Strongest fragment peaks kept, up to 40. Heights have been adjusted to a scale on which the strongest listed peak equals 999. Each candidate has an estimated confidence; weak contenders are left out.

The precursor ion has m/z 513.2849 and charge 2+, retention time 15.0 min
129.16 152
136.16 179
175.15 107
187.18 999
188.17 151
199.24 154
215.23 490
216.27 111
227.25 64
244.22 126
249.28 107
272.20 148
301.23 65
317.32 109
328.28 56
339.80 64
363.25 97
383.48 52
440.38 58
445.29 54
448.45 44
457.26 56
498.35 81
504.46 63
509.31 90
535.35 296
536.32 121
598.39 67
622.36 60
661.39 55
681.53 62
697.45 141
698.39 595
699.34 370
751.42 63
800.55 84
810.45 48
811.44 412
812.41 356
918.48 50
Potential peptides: {"VDLEPISPR": "98%"}
Error: -0.1 ppm | Share of listed intensity explained: 45% | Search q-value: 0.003 | Protein's organism: Mus musculus | Stretches of unproven order: V1-D2, P5-S7
Annotation: 175.15 [y1] | 272.20 [y2] | 698.39 [y6] | 811.44 [y7] | 215.23 [b2] | 328.28 [b3] | 457.26 [b4] | 187.18 [a2] | 504.46 [p-H2O++]

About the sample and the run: The sample derives from Mus musculus. Recorded for this sample: strain: Swiss; material: brain synaptic membrane fraction; time: postnatal day 15; extract: immunoprecipitation, on-bead tryptic digest. Proteolysis: trypsin. Fragmentation by HCD; spectra measured on Orbitrap Fusion Lumos. Fragment tolerance: 0.5 m/z.